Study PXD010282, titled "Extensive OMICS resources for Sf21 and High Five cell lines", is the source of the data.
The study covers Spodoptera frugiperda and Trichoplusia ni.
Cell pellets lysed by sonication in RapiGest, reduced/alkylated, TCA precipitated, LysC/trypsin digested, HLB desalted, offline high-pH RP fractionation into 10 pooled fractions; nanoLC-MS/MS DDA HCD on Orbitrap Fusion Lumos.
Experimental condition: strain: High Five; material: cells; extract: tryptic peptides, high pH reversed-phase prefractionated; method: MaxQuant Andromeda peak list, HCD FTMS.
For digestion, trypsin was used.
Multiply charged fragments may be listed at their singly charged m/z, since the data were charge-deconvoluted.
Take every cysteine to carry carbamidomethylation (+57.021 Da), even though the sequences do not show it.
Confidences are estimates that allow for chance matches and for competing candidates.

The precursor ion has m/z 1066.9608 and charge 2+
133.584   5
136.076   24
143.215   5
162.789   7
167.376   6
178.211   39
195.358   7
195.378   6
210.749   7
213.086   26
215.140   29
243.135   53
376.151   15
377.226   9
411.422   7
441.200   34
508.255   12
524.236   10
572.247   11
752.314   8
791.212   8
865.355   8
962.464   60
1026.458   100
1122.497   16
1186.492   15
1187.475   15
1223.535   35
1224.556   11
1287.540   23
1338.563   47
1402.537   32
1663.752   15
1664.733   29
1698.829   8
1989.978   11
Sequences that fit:
* LEYPDLDTCPLEDYSM[Oxidation]R (prob. 90%)
Mods: oxidation on M16
Formula: C91H137N21O34S2
Calculated mass: 2131.9078 Da
Mass error: -0.4 ppm
Explained intensity: 63%
Observed mass: 2131.907 Da
Fragment annotation: immonium Y (136.076); a2 (215.140); b2 (243.135); YPD internal (376.151); PDLD internal (441.200); y4-CH4SO (508.255); y4 (572.247); y8-CH4SO (962.464); y8 (1026.458); y9-CH4SO (1122.497); y9 (1186.492); y10-CH4SO (1223.535); y10 (1287.540); y11-CH4SO (1338.563)